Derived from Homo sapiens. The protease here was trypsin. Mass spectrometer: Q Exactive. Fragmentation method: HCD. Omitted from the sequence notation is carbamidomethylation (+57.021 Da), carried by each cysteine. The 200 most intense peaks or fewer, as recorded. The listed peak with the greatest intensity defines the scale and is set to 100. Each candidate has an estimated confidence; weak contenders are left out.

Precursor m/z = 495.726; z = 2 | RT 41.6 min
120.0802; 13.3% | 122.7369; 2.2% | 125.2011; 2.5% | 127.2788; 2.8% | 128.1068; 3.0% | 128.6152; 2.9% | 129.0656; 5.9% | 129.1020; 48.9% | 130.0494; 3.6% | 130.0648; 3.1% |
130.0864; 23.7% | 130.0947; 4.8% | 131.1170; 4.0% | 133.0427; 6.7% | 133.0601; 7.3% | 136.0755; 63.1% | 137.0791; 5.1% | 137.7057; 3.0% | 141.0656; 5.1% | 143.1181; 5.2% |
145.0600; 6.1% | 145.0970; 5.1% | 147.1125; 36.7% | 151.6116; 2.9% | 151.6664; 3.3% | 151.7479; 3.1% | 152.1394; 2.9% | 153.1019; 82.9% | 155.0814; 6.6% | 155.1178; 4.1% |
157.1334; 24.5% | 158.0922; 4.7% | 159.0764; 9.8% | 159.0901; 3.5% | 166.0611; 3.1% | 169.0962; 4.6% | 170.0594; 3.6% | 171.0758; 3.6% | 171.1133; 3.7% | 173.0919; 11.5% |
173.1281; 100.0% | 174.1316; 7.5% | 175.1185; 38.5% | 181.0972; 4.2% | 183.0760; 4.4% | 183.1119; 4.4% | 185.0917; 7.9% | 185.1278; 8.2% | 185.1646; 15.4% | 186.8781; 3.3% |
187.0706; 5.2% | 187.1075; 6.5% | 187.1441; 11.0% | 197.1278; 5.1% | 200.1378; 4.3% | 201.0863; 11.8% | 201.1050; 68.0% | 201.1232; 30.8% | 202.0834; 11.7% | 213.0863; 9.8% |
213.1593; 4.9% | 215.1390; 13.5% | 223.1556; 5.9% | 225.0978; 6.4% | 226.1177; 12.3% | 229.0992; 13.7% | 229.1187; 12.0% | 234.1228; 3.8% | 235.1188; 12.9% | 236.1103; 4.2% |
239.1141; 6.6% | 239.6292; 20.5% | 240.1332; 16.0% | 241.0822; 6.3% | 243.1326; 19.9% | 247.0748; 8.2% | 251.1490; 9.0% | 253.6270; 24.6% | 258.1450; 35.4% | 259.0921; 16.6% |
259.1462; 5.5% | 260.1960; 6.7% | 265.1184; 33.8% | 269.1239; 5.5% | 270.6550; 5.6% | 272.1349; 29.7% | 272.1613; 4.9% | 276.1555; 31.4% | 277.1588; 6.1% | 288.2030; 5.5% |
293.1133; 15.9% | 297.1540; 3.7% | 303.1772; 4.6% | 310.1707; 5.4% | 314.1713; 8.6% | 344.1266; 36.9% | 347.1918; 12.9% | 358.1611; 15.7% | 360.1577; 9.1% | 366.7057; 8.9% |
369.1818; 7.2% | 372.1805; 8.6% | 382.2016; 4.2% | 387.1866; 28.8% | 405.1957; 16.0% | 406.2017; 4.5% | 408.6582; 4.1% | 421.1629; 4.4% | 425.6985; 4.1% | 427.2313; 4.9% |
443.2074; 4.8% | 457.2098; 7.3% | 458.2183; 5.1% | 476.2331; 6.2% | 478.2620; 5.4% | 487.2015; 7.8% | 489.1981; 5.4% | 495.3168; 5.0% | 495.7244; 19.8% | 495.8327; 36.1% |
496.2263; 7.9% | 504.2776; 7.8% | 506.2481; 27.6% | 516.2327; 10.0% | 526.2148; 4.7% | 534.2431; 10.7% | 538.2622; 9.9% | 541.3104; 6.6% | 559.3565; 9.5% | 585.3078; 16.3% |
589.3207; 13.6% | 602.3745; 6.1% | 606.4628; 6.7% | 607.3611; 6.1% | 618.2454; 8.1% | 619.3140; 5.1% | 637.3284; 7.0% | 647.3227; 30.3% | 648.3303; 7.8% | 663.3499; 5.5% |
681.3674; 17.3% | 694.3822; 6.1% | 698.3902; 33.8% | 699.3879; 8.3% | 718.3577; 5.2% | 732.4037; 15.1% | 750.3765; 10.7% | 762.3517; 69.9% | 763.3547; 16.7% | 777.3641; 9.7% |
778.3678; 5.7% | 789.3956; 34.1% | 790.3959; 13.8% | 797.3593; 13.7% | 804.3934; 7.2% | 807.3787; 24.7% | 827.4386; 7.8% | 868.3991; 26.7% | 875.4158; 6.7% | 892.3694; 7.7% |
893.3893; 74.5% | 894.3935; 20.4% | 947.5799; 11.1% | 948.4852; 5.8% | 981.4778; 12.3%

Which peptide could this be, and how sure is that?
  PMDLEEEK (confidence 0.99)

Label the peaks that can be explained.
147.1125: y1 +K, 276.1555: y2 +E, 405.1957: y3 +E, 534.2431: y4 +E, 647.3227: y5 +L, 762.3517: y6 +D, 893.3893: y7 +M, 229.0992: b2 +PM, 344.1266: b3 +D, 457.2098: b4 +L, 129.1020: y1-H2O, 130.0864: y1-NH3, 258.1450: y2-H2O, 387.1866: y3-H2O, 516.2327: y4-H2O, 201.1050: a2, 495.7244: prec++, 358.1611: DLE internal, 360.1577: MDL internal, 487.2015: DLEE internal, 489.1981: MDLE internal, 259.1462: y2-H2O 13C, 277.1588: y2 13C, 406.2017: y3 13C, 496.2263: prec++ 13C, 648.3303: y5 13C, 763.3547: y6 13C, 894.3935: y7 13C

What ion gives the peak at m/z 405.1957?
m/z 405.1957 is due to y3, that is, the last 3 residues (EEK), charge 1+.

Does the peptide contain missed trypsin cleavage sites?
Missed cleavages: none.